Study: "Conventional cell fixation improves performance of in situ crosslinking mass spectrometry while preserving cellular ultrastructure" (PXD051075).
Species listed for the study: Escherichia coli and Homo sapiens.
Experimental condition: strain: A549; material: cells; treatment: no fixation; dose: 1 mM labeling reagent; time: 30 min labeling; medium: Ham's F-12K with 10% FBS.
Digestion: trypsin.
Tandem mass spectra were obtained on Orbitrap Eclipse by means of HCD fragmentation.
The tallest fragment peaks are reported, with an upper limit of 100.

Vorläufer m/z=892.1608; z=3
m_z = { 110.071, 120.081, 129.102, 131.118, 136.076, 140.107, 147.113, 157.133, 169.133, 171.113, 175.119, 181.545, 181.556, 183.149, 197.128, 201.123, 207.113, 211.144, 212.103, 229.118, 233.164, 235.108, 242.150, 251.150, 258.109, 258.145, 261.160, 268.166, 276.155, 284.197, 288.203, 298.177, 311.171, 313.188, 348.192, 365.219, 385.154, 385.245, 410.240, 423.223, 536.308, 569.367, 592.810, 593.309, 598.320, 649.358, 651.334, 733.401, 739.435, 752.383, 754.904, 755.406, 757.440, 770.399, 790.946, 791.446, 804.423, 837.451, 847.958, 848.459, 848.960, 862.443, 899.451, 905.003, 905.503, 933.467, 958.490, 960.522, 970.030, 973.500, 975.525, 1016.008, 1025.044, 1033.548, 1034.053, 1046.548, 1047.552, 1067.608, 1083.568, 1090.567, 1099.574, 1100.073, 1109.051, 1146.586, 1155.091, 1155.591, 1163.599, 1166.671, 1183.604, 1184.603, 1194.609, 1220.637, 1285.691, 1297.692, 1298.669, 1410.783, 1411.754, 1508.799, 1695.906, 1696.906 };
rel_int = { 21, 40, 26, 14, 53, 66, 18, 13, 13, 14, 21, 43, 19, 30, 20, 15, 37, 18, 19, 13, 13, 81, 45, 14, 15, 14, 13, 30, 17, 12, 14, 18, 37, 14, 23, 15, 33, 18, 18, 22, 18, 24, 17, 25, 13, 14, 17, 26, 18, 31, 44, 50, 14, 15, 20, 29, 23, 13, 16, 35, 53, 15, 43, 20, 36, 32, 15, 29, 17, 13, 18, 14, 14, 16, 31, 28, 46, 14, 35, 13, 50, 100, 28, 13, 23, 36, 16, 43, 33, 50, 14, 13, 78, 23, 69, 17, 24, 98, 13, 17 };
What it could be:
1. ATLVK[+56.0262]STPVNVPISQK[+56.0262]FTDLFEK	90%
Modifications: propionylation on K5 and propionylation on K16
Theoretical neutral mass: 2673.4629 Da
Bond coverage: 15 of 22
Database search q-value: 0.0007
From protein: Programmed cell death 6-interacting protein (PDCD6IP, Q8WUM4)
Organism: Homo sapiens
Observed mass: 2673.461 Da
Matched peaks: Imm-F at 120.081 | y1-H2O at 129.102 | y1 at 147.113 | y2-H2O at 258.145 | b3-H2O at 268.166 | y2 at 276.155 | internal-TPV at 298.177 | internal-PVN at 311.171 | internal-VNV at 313.188 | b4 at 385.245 | internal-PVNV at 410.240 | y3 at 423.223 | y4 at 536.308 | b5 at 569.367 | y5 at 651.334 | b7-H2O at 739.435 | y6 at 752.383 | y12²⁺ at 754.904 | y12²⁺+i at 755.406 | b7 at 757.440 | y7 at 899.451 | b10 at 1067.608 | y8 at 1083.568 | b11 at 1166.671 | y9-NH3 at 1194.609 | y10 at 1298.669 | y11 at 1411.754 | y12 at 1508.799